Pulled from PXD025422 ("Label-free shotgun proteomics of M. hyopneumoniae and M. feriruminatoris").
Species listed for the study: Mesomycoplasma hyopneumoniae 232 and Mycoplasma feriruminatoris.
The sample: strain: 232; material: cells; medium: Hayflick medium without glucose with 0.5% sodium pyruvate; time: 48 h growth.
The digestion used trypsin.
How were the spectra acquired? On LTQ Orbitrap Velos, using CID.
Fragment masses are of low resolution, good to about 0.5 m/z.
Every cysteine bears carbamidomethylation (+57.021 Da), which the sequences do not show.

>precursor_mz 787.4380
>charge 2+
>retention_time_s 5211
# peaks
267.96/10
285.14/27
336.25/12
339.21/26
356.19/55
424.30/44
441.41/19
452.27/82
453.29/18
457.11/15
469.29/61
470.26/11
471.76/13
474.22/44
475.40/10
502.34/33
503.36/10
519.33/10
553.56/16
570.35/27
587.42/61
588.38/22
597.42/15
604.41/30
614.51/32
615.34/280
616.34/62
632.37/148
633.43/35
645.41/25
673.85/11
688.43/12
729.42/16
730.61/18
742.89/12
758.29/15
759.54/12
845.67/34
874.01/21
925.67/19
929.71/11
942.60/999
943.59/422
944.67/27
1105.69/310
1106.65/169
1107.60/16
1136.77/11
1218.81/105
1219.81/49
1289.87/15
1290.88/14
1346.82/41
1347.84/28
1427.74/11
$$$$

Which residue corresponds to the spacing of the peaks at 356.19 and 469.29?
The gap amounts to 113.10; the matching residue is leucine or isoleucine (L/I) at residue mass 113.08.

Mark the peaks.
285.14 b3; 339.21 b4-NH3; 356.19 b4; 452.27 b5-NH3; 453.29 b5-NH3+i; 469.29 b5; 470.26 b5+i; 604.41 a6; 614.51 b6-H2O; 615.34 b6-NH3; 616.34 b6-NH3+i; 632.37 b6; 633.43 b6+i; 645.41 y6; 845.67 y8; 942.60 y9; 943.59 y9+i; 1105.69 y10; 1106.65 y10+i; 1218.81 y11; 1219.81 y11+i; 1346.82 y13; 1347.84 y13+i

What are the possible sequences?
NLGALYPSLNDVGLK
Confidence: 90%

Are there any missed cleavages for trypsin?
No site was missed.

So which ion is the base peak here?
m/z 942.60 = y9; the last 9 residues (PSLNDVGLK), charge 1+.